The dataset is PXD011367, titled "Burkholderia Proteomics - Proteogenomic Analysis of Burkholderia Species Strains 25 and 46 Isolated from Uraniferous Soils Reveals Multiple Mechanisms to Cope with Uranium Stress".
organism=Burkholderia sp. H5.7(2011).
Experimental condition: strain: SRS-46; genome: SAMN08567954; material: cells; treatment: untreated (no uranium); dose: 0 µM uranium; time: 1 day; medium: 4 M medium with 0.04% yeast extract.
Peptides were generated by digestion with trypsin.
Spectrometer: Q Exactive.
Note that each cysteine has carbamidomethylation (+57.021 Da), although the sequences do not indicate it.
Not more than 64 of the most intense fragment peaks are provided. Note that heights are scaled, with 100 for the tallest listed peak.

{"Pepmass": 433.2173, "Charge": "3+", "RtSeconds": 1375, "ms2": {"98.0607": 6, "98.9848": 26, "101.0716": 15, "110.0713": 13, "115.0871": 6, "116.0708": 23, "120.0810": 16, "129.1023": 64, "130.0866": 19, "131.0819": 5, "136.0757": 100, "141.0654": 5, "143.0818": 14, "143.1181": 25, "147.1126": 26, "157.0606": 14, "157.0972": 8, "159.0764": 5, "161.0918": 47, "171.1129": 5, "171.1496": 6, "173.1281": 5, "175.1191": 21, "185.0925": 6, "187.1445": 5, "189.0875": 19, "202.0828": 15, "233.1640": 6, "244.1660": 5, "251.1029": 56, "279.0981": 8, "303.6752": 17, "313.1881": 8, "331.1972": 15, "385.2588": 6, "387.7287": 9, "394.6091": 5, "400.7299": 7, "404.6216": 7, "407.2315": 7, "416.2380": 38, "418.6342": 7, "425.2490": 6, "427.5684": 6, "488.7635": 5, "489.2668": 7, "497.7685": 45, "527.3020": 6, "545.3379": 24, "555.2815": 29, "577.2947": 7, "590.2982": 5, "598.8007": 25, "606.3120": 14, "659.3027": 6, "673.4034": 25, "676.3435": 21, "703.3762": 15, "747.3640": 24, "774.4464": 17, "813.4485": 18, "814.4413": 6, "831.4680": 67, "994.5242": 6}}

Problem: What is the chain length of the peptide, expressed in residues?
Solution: 11 amino acid residues.

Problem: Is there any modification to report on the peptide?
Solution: No.

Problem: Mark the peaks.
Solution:
immonium Q	101.0716
y1-H2O	129.1023
y1-NH3	130.0866
int. GT-CO	131.0819
immonium Y	136.0757
int. GT-H2O	141.0654
y1	147.1126
int. GT	159.0764
a2	161.0918
b2	189.0875
int. DY-CO	251.1029
int. DY	279.0981
y6²⁺	387.7287
y7-H2O²⁺	407.2315
y7²⁺	416.2380
y8-H2O²⁺	488.7635
y8²⁺	497.7685
y4	545.3379
y9²⁺	555.2815
y10²⁺	598.8007
y5	673.4034
y6	774.4464
y7-H2O	813.4485
y7-NH3	814.4413
y7	831.4680
y8	994.5242

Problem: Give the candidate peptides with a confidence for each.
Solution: TSDYGTQLREK, almost certain, 99%

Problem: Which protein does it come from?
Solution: Small ribosomal subunit protein uS4 (rpsD, A0A095ES79, Burkholderia cepacia), residues 49 to 59; it is shared, with other genes numbering 1.

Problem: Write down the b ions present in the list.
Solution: b2.

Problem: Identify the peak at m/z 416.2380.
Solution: At m/z 416.2380 the ion is y7²⁺, which denotes the last 7 residues (GTQLREK), charge 2+.